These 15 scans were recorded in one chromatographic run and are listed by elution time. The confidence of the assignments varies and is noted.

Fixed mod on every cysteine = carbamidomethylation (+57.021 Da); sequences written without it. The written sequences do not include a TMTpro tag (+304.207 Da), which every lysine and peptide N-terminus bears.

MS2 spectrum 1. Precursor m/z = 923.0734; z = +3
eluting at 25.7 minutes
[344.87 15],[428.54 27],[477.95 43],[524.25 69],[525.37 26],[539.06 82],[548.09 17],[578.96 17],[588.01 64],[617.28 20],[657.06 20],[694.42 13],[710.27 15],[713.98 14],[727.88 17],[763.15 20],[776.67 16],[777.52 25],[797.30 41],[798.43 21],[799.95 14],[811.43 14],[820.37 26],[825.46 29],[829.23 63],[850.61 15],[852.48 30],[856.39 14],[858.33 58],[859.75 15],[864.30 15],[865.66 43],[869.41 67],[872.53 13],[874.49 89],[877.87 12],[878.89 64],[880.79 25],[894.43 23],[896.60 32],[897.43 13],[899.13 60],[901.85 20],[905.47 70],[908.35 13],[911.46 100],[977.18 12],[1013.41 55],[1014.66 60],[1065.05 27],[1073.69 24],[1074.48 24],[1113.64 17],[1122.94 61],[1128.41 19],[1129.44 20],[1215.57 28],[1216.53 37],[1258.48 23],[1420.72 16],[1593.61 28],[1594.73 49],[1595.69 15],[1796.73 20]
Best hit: RSS[Phospho]ASVSDSSGFSDSESADSVYR - unlikely, 30% or RS[Phospho]SASVSDSSGFSDSESADSVYR - unlikely, 30% or RSSAS[Phospho]VSDSSGFSDSESADSVYR - unlikely, 15% or RSSASVS[Phospho]DSSGFSDSESADSVYR - unlikely, 15%
Annotated peaks under the best match: [(524.25, "y4"), (710.27, "y6"), (797.30, "y7"), (1013.41, "y9"), (1128.41, "y10"), (1593.61, "y15"), (588.01, "b8++"), (776.67, "b12++"), (820.37, "b13++"), (877.87, "b14++"), (1065.05, "b18++"), (1122.94, "b19++"), (908.35, "y8-H2O"), (617.28, "b3-H3PO4"), (344.87, "b4-H3PO4++"), (856.39, "b5-NH3"), (874.49, "b6-H3PO4"), (539.06, "b8-H3PO4++"), (694.42, "b11-H2O++"), (727.88, "b12-H3PO4++"), (811.43, "b13-H2O++"), (829.23, "b14-H3PO4++"), (872.53, "b15-H3PO4++"), (1073.69, "b19-H3PO4++"), (1113.64, "b19-H2O++"), (1215.57, "y11 or b21++"), (525.37, "y4 iso1"), (798.43, "y7 iso1")]

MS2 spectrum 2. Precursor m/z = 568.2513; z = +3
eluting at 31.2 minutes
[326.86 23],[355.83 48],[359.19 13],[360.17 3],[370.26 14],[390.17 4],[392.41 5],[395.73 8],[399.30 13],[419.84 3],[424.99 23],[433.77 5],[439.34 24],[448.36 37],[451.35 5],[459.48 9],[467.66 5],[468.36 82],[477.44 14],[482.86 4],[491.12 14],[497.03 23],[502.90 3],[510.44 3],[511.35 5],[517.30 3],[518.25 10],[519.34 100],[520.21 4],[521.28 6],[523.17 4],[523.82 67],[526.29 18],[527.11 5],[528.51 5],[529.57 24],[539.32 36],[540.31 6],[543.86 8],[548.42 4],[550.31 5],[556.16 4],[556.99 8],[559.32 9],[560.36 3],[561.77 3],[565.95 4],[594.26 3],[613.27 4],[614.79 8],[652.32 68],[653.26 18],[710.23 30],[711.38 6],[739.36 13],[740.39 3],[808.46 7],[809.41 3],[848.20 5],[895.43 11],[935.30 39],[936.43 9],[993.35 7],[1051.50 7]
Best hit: SFISSS[Phospho]PSS[Phospho]PSR - likely, 80% or SFISS[Phospho]SPSS[Phospho]PSR - unlikely, 5% or SFISSS[Phospho]PSSPS[Phospho]R - unlikely, 5%
Annotated peaks under the best match: [(359.19, "y3"), (613.27, "y5"), (710.23, "y6"), (355.83, "y6++"), (439.34, "y7++"), (482.86, "y8++"), (539.32, "b2"), (652.32, "b3"), (326.86, "b3++"), (739.36, "b4"), (370.26, "b4++"), (993.35, "b6"), (390.17, "y7-H3PO4++"), (433.77, "y8-H3PO4++"), (477.44, "y9-H3PO4++"), (521.28, "b2-H2O"), (808.46, "b5-H2O"), (895.43, "b6-H3PO4"), (448.36, "b6-H3PO4++"), (511.35, "a2"), (497.03, "b7-H3PO4++ or b6++"), (526.29, "y9++ or y4"), (360.17, "y3 iso1"), (653.26, "b3 iso1"), (740.39, "b4 iso1"), (809.41, "b5-H2O iso1")]

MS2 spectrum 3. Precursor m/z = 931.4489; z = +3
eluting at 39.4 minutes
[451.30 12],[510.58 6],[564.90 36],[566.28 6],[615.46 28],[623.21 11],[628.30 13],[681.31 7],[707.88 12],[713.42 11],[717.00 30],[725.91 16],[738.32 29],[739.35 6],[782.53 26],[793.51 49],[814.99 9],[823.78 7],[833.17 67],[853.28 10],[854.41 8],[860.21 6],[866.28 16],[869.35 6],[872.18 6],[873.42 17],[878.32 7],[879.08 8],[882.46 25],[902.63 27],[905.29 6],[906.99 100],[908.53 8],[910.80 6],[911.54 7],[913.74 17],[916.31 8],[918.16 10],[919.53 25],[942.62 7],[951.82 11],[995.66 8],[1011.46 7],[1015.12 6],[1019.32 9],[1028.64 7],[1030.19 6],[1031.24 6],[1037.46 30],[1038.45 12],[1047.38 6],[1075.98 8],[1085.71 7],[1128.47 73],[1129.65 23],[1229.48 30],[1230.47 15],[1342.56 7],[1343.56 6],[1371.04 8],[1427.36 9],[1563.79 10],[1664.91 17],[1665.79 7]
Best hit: SGTSTPTTPGSTAITPGT[Phospho]PPSYSSR - likely, 70% or SGTSTPTTPGSTAITPGTPPS[Phospho]YSSR - unlikely, 5% or SGTSTPTTPGSTAITPGTPPSYS[Phospho]SR - unlikely, 5% or SGTSTPTTPGSTAITPGTPPSYSS[Phospho]R - unlikely, 5%
Annotated peaks under the best match: [(793.51, "y7"), (1031.24, "y9"), (1128.47, "y10"), (564.90, "y10++"), (1229.48, "y11"), (615.46, "y11++"), (1342.56, "y12"), (878.32, "y17++"), (738.32, "b5"), (1037.46, "b8"), (725.91, "b13++"), (1563.79, "b14"), (782.53, "b14++"), (1664.91, "b15"), (833.17, "b15++"), (566.28, "y11-H3PO4++"), (869.35, "y17-H2O++"), (681.31, "b12-H2O++"), (717.00, "b13-H2O++"), (951.82, "b18-H3PO4++"), (908.53, "a7"), (739.35, "b5 iso1"), (1038.45, "b8 iso1"), (1129.65, "y10 iso1"), (1230.47, "y11 iso1"), (1343.56, "y12 iso1"), (1665.79, "b15 iso1")]

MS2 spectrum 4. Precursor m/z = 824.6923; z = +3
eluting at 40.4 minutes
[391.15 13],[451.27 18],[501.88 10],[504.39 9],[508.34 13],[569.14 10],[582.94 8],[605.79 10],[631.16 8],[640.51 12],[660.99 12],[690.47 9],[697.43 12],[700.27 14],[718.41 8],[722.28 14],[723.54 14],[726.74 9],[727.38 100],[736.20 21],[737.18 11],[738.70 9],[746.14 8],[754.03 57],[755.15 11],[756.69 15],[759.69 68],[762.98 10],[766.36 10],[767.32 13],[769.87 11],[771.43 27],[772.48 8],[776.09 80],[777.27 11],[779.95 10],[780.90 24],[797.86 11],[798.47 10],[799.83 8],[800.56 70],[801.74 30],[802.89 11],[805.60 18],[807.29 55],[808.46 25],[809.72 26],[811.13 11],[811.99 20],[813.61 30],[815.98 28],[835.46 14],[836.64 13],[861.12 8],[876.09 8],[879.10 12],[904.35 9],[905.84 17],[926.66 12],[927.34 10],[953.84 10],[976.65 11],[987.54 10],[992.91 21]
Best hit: ASSGDIS[Phospho]PYDNNS[Phospho]PVLSER - probable, 85%
Annotated peaks: [(391.15, "y3"), (504.39, "y4"), (700.27, "y6"), (605.79, "y10++"), (876.09, "y14++"), (722.28, "b5"), (835.46, "b6"), (904.35, "b7-H3PO4"), (582.94, "b9-H3PO4++"), (640.51, "b10-H3PO4++"), (697.43, "b11-H3PO4++")]

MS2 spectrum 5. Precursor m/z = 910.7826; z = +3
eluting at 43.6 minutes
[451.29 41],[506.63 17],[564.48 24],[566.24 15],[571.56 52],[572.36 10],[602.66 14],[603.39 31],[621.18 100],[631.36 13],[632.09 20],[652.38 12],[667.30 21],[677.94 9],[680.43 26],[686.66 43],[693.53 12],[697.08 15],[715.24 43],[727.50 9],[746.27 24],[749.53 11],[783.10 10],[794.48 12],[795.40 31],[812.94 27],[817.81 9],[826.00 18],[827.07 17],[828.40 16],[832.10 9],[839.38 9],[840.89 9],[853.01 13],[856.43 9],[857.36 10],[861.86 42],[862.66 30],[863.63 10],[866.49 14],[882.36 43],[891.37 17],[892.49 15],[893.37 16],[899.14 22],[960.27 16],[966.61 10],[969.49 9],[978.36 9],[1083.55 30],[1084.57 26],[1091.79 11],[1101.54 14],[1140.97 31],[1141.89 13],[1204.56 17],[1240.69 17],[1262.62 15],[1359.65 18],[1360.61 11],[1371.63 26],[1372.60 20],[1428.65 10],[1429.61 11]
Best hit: GHVQSAQEVMGPES[Phospho]DTELK - likely, 75% or GHVQSAQEVMGPESDT[Phospho]ELK - unlikely, 25%
Annotated peaks under the best match: [(451.29, "y1"), (564.48, "y2"), (693.53, "y3"), (794.48, "y4"), (603.39, "y7++"), (1359.65, "y9"), (680.43, "y9++"), (795.40, "y11++"), (571.56, "b8++"), (1240.69, "b9"), (621.18, "b9++"), (1371.63, "b10"), (686.66, "b10++"), (1428.65, "b11"), (715.24, "b11++"), (828.40, "b13++"), (1140.97, "b18++"), (1204.56, "y8-H3PO4"), (631.36, "y9-H3PO4++"), (697.08, "y10-H3PO4++"), (866.49, "b6-H2O"), (1091.79, "b18-H3PO4++"), (1360.61, "y9 iso1"), (1372.60, "b10 iso1"), (1429.61, "b11 iso1")]

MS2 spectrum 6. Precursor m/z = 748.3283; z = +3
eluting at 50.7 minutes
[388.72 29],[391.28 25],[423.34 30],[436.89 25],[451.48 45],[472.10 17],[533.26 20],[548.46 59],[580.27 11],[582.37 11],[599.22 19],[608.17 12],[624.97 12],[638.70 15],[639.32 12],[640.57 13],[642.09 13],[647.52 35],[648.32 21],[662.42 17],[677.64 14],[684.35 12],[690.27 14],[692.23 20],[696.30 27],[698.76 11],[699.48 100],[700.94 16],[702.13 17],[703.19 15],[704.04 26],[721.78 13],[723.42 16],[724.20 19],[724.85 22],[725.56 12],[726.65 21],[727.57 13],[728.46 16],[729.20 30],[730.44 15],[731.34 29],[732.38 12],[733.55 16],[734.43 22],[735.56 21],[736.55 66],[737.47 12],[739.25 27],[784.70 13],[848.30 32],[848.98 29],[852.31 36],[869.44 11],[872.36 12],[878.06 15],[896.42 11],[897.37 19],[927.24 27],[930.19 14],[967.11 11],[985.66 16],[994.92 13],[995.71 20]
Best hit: SIRDS[Phospho]GYIDCWDSER - probable, 95%
Annotated peaks: [(391.28, "y3"), (692.23, "y5"), (852.31, "y6"), (734.43, "y11++"), (582.37, "b7++"), (696.30, "b9++"), (869.44, "b11++"), (423.34, "b5-H3PO4++"), (647.52, "b9-H3PO4++")]

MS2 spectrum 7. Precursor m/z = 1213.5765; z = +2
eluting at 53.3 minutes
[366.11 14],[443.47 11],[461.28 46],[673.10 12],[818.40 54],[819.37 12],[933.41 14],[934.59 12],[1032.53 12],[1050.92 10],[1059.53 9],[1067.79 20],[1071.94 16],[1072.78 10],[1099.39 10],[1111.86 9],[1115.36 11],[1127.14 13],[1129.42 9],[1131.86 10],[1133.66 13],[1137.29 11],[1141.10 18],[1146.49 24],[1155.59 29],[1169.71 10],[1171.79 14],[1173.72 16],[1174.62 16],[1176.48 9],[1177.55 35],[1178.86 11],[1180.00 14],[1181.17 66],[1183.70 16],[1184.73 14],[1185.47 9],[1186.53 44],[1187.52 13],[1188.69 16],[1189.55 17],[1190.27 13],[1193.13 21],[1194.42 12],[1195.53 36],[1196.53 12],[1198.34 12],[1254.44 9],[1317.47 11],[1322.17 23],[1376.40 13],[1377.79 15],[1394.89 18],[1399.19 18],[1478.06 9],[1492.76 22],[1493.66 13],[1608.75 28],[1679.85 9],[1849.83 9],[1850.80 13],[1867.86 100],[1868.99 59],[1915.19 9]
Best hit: SS[Phospho]PPPLSGASEVDAGELGSER - likely, 80% or S[Phospho]SPPPLSGASEVDAGELGSER - unlikely, 5% or SSPPPLS[Phospho]GASEVDAGELGSER - unlikely, 5%
Annotated peaks under the best match: [(818.40, "y8"), (933.41, "y9"), (1867.86, "y19"), (1608.75, "b13"), (1679.85, "b14"), (1849.83, "y19-H2O"), (1850.80, "y19-NH3"), (461.28, "b2-H3PO4"), (1032.53, "y10 or b7-H2O"), (1376.40, "y14 or b11-H2O"), (819.37, "y8 iso1"), (1868.99, "y19 iso1")]

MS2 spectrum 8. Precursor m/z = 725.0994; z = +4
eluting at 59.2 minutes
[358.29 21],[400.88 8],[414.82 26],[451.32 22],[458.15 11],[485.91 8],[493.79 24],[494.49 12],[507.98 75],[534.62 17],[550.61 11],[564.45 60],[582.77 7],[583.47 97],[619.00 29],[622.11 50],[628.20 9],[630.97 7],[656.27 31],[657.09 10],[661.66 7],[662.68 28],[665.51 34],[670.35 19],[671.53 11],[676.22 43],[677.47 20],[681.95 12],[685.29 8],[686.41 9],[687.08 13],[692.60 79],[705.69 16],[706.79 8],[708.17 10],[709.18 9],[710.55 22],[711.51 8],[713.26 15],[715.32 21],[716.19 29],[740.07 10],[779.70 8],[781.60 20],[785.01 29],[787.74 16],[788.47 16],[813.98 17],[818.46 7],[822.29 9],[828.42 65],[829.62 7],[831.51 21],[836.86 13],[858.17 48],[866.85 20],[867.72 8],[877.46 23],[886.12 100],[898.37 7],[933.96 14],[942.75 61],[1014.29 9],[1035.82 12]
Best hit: HGTDLWIDSMNSAPSHS[Phospho]PEK - likely, 80% or HGTDLWIDSMNSAPS[Phospho]HSPEK - unlikely, 15%
Annotated peaks under the best match: [(451.32, "y1"), (677.47, "y3"), (583.47, "y7++"), (619.00, "y8++"), (785.01, "y11++"), (886.12, "y13++"), (942.75, "y14++"), (1035.82, "y15++"), (715.32, "b4"), (358.29, "b4++"), (414.82, "b5++"), (507.98, "b6++"), (564.45, "b7++"), (622.11, "b8++"), (665.51, "b9++"), (831.51, "b12++"), (866.85, "b13++"), (485.91, "y6-H3PO4++"), (828.42, "b5 or y12++")]

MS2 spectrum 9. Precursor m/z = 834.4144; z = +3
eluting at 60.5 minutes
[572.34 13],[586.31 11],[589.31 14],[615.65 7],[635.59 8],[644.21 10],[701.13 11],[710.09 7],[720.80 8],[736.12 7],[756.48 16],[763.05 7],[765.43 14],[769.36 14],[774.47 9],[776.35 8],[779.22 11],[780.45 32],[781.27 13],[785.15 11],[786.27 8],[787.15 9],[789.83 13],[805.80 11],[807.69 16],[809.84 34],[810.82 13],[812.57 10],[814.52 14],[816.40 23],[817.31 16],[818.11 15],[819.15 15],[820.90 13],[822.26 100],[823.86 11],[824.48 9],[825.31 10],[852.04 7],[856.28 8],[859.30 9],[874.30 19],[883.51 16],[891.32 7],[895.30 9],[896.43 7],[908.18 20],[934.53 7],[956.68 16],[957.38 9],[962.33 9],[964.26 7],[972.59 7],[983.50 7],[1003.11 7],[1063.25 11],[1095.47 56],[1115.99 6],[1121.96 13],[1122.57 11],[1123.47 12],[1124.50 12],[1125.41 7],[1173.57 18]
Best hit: RISHSLYS[Phospho]GIEGLDESPTR - likely, 65% or RISHS[Phospho]LYSGIEGLDESPTR - unlikely, 20% or RIS[Phospho]HSLYSGIEGLDESPTR - unlikely, 5%
Annotated peaks under the best match: [(589.31, "y5"), (874.30, "y8"), (1173.57, "y11"), (964.26, "y17++"), (814.52, "b11++"), (780.45, "b4-H2O"), (701.13, "b10-H3PO4++"), (765.43, "b11-H3PO4++"), (908.18, "b14-H3PO4++"), (972.59, "b15-H3PO4++"), (781.27, "b4-H2O iso1")]

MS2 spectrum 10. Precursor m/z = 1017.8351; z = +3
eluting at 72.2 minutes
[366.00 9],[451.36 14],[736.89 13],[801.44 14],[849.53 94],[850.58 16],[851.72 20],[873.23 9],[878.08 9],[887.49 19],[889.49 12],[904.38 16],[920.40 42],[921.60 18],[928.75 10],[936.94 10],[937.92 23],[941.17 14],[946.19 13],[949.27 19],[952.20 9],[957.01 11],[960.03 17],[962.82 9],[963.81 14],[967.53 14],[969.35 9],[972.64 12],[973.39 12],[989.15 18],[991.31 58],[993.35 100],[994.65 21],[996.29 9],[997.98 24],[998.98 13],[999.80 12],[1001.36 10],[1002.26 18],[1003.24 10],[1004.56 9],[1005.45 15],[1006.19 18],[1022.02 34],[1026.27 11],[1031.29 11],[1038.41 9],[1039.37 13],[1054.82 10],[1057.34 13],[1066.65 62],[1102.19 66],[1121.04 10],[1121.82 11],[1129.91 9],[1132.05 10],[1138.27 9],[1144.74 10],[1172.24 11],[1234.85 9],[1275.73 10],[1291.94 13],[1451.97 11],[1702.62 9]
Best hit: GDS[Phospho]EEVSGAEEEVATSVAAPTTVK - possible, 55% or GDSEEVS[Phospho]GAEEEVATSVAAPTTVK - unlikely, 35%
Annotated peaks under the best match: [(451.36, "y1"), (849.53, "y5"), (920.40, "y6"), (991.31, "y7"), (1026.27, "y18++"), (1001.36, "b6"), (1702.62, "b13"), (851.72, "b13++"), (887.49, "b14++"), (937.92, "b15++"), (1031.29, "b17++"), (1066.65, "b18++"), (1102.19, "b19++"), (1022.02, "b17-H2O++"), (1057.34, "b18-H2O++"), (850.58, "y5 iso1"), (921.60, "y6 iso1")]

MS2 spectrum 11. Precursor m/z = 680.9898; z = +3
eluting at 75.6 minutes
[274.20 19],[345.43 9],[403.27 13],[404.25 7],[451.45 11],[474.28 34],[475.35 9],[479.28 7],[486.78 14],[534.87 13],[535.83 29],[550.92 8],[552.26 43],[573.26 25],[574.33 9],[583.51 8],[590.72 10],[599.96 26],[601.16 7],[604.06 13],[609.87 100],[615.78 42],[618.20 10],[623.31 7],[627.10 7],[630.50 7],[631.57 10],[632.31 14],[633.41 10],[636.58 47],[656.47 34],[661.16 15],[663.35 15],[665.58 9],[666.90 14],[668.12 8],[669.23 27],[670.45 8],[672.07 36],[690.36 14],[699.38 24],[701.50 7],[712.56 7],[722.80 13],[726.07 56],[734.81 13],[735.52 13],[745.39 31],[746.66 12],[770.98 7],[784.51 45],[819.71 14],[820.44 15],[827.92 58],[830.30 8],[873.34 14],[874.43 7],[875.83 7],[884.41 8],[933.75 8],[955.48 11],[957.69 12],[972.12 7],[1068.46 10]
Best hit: SSS[Phospho]LES[Phospho]LQTAVAEVR - unlikely, 35% or SS[Phospho]SLES[Phospho]LQTAVAEVR - unlikely, 25% or S[Phospho]SSLES[Phospho]LQTAVAEVR - unlikely, 20%
Annotated peaks under the best match: [(274.20, "y2"), (403.27, "y3"), (474.28, "y4"), (573.26, "y5"), (745.39, "y7"), (873.34, "y8"), (479.28, "b2"), (699.38, "b9++"), (734.81, "b10++"), (784.51, "b11++"), (884.41, "b13++"), (535.83, "b7-H3PO4++"), (599.96, "b8-H3PO4++"), (726.07, "b10-H2O++"), (735.52, "b11-H3PO4++"), (770.98, "b12-H3PO4++"), (618.20, "a3"), (475.35, "y4 iso1"), (574.33, "y5 iso1"), (874.43, "y8 iso1")]

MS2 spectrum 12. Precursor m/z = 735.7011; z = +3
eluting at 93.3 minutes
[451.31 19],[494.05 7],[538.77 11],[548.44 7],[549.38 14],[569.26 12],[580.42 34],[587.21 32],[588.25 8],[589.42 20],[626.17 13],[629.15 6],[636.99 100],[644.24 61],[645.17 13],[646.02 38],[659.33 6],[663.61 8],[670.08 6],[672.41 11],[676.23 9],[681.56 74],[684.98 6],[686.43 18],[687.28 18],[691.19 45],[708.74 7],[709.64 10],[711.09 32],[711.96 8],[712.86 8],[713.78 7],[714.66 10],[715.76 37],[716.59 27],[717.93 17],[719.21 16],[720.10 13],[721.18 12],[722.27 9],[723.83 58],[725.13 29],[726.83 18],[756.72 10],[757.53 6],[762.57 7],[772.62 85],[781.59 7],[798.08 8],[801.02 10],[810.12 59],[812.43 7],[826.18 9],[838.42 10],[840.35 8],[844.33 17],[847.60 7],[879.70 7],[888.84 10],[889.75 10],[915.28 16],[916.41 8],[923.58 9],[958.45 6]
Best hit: NMPSLSAATLASLGGTS[Phospho]SR - possible, 45% or NMPSLSAATLASLGGTSS[Phospho]R - unlikely, 35% or NMPSLSAATLASLGGT[Phospho]SSR - unlikely, 5%
Annotated peaks under the best match: [(587.21, "y5"), (644.24, "y6"), (844.33, "y8"), (915.28, "y9"), (847.60, "b5"), (589.42, "b9++"), (646.02, "b10++"), (681.56, "b11++"), (725.13, "b12++"), (781.59, "b13++"), (810.12, "b14++"), (838.42, "b15++"), (626.17, "y6-H2O"), (659.33, "y7-H3PO4"), (580.42, "b9-H2O++"), (772.62, "b13-H2O++"), (923.58, "b17-H3PO4++"), (588.25, "y5 iso1"), (645.17, "y6 iso1")]

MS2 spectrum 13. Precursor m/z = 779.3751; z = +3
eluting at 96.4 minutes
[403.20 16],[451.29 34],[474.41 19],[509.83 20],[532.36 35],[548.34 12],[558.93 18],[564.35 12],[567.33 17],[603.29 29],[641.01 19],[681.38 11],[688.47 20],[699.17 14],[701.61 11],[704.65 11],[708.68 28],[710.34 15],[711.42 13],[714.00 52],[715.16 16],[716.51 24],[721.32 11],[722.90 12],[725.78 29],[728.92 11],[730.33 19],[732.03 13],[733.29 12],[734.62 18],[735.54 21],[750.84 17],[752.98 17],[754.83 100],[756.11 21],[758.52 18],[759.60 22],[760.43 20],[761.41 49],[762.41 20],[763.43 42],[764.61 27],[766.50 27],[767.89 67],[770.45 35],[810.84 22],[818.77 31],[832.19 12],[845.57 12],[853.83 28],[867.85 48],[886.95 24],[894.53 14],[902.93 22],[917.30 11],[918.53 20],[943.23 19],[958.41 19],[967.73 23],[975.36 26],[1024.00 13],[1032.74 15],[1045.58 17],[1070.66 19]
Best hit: SSLS[Phospho]SAQADFNQLAELDR - possible, 40% or SSLSS[Phospho]AQADFNQLAELDR - unlikely, 20% or SS[Phospho]LSSAQADFNQLAELDR - unlikely, 15% or S[Phospho]SLSSAQADFNQLAELDR - unlikely, 10%
Annotated peaks under the best match: [(403.20, "y3"), (532.36, "y4"), (603.29, "y5"), (716.51, "y6"), (710.34, "y12++"), (1045.58, "b7"), (867.85, "b13++"), (902.93, "b14++"), (967.73, "b15++"), (1024.00, "b16++"), (567.33, "b9-H3PO4++"), (641.01, "b10-H3PO4++"), (818.77, "b13-H3PO4++"), (918.53, "b15-H3PO4++"), (975.36, "b16-H3PO4++"), (1032.74, "b17-H3PO4++"), (451.29, "a2"), (564.35, "a3"), (958.41, "y8 or b15-H2O++")]

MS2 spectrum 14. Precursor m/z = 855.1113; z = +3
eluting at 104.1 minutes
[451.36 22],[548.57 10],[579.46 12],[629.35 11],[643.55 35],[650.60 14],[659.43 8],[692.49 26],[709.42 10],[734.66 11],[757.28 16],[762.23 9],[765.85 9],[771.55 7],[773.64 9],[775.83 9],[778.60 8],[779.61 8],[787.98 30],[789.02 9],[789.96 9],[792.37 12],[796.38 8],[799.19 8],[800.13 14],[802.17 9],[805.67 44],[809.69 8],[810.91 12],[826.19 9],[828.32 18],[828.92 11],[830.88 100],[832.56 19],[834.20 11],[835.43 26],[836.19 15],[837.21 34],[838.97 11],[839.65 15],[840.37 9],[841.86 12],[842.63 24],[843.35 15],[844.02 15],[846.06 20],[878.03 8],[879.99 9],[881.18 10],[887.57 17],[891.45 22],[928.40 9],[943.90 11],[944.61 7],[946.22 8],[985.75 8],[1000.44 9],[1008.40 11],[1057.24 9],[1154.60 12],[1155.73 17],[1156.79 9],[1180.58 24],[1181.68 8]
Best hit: AYGLLS[Phospho]PCHPYDILQK - confident, 98%
Annotated peaks: [(451.36, "y1"), (579.46, "y2"), (805.67, "y4"), (1180.58, "y7"), (659.43, "y8++"), (787.98, "y10++"), (709.42, "b4"), (879.99, "b12++"), (1057.24, "b15++"), (643.55, "b9-H3PO4++"), (773.64, "b11-H3PO4++"), (830.88, "b12-H3PO4++"), (887.57, "b13-H3PO4++"), (692.49, "y3 or b9++"), (1181.68, "y7 iso1")]

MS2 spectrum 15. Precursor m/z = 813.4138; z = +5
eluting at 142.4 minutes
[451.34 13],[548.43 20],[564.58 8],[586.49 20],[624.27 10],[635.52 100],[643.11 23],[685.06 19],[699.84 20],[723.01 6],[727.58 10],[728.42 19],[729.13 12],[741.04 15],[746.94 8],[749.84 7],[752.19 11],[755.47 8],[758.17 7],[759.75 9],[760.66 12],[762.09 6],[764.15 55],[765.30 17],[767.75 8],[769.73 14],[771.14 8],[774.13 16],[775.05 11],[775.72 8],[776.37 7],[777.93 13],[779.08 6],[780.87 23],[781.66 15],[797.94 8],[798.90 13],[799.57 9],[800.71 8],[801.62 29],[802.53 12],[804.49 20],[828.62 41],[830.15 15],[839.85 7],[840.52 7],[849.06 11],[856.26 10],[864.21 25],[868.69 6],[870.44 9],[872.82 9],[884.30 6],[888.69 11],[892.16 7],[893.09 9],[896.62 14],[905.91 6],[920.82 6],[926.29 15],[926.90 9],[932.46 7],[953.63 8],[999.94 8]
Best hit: SGWEPPLDVLQEAPWEVEGLASVPSDQLT[Phospho]PK - likely, 80%
Annotated peaks: [(451.34, "y1"), (548.43, "y2"), (828.62, "b12++"), (635.52, "b3 or y8++")]

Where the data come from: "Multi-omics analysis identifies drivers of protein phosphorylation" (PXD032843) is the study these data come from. The sample originates from Mus musculus. The sample: strain: Collaborative Cross strains (mixed in multiplex); material: kidney; treatment: fasted 6 hours; extract: Fe-NTA phosphopeptide enrichment; multiplexed samples: male and female mice of 58 Collaborative Cross strains plus pooled reference. Enzymatic digestion was performed using trypsin. MS2 fragmentation method: CID. Expect fragment mass errors of up to 0.5 m/z.